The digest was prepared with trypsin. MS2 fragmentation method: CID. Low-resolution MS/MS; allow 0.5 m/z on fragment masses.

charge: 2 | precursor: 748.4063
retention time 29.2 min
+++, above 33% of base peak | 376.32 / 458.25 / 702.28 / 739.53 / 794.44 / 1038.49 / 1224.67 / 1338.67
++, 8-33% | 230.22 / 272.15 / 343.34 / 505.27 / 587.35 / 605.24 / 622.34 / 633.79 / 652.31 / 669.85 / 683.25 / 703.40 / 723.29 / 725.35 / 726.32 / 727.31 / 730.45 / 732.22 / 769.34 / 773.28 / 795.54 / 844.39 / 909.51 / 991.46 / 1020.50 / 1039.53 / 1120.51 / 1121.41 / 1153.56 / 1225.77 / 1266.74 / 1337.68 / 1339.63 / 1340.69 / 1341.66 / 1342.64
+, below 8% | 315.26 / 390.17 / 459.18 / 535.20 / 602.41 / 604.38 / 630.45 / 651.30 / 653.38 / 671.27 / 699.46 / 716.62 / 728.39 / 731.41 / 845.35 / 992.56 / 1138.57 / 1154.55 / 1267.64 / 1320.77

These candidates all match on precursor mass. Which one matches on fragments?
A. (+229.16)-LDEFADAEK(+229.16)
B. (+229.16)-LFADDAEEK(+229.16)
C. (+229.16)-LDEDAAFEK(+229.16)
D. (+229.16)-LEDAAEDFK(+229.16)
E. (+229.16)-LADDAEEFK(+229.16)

C = (+229.16)-LDEDAAFEK(+229.16).

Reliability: 0.99
Fragment ions:
m/z 315.26: a1
m/z 343.34: b1
m/z 376.32: y1
m/z 458.25: b2
m/z 459.18: b2 isotope
m/z 505.27: y2
m/z 587.35: b3
m/z 652.31: y3
m/z 653.38: y3 isotope
m/z 702.28: b4
m/z 703.40: b4 isotope
m/z 723.29: y4
m/z 739.53: p-H2O++
m/z 773.28: b5
m/z 794.44: y5
m/z 795.54: y5 isotope
m/z 844.39: b6
m/z 845.35: b6 isotope
m/z 909.51: y6
m/z 991.46: b7
m/z 992.56: b7 isotope
m/z 1020.50: y7-H2O
m/z 1038.49: y7
m/z 1039.53: y7 isotope
m/z 1120.51: b8
m/z 1121.41: b8 isotope
m/z 1153.56: y8
m/z 1154.55: y8 isotope